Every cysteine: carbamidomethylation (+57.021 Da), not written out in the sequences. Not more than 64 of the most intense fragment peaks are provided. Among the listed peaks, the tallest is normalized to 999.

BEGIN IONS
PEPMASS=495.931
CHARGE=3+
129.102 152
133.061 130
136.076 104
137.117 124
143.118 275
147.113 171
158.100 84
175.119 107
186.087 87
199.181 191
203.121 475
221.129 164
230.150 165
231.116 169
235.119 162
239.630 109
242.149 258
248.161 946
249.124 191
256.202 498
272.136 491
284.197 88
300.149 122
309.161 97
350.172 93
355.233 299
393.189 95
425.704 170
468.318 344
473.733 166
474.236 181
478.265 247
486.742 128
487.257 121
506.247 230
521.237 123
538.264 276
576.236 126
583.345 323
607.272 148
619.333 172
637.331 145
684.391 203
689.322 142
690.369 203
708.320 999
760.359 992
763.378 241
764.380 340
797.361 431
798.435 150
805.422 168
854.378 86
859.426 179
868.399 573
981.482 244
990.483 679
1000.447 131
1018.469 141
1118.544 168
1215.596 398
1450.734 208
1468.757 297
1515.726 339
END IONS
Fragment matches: y(4) (468.32), y(5) (583.35), y(3) (355.23), y(2) (242.15), y(6) (684.39), b(2)-NH3 (235.12), y(7) (798.44), b(9) (1018.47), b(5) 2+ (309.16), b(7)-NH3 2+ (393.19)
Match: K[Label:13C(6)15N(2)]DLHDANTDLIGR[Label:13C(6)15N(4)]
Posterior probability: 90%
Other possibilities: none
Modified residues: a heavy SILAC label on K1 and a heavy SILAC label on R13
Elemental formula: C49[13C]12H102N14[15N]6O22
Theoretical neutral mass: 1484.7702 Da
Intensity explained: 13%
Cleavages seen: 7 of 12
Source protein: Monocarboxylate transporter 1 (SLC16A1, P53985)
Position in protein: 224-236
Organism: Homo sapiens
Order not shown by the fragments: K1-D5, G12-R13

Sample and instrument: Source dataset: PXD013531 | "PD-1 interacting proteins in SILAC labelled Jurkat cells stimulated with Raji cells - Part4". The analysed material came from Homo sapiens. The sample: strain: Jurkat T cells with heavy-labelled Raji B cells; material: PD-1-OST affinity-purified complexes from cell lysate; extract: Strep-Tactin affinity purification. The digestion used trypsin. These spectra were measured on Orbitrap Fusion Lumos. Peaks come from MaxQuant's processed lists, in which most multiply charged fragments are given as 1+.